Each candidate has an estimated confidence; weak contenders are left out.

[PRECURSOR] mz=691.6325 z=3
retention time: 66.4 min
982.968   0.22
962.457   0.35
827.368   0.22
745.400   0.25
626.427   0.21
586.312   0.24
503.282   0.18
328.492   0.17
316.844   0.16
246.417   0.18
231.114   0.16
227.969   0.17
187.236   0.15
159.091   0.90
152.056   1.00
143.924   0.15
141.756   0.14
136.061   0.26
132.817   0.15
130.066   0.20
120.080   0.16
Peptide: MVS(ph)DINNAWGC(cam)LEQVEK (probable, 90%)
PTMs: phosphorylation on S3 and carbamidomethylation on C11
Molecular formula: C84H134N23O32PS2
Precursor mass error: +0.6 ppm
Explained intensity: 40%
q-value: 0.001
Source protein: Alpha-actinin-1 (ACTN1, P12814)
Taxon: Homo sapiens
Measured neutral mass: 2071.876 Da
Matched peaks: 159.091 [immonium W]; 962.457 [y8]; 745.400 [y6]; 827.368 [b8-H3PO4]; 130.066 [y2-NH3(2+)]; 503.282 [y4]; 231.114 [b2]

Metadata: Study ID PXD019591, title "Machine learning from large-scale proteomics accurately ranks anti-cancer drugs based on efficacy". Organism(s): Homo sapiens. Proteomic and phosphoproteomic profiling of a panel of AML, esophageal and hepatocellular carcinoma cell lines, each grown in three independent cultures, to train a machine learning model that ranks anti-cancer drugs by efficacy. Runs are basal profiles without drug treatment. Recorded for this sample: material: cancer cell line. The protein sample was treated with trypsin for digestion. The experiment used Q Exactive Plus as its mass spectrometer.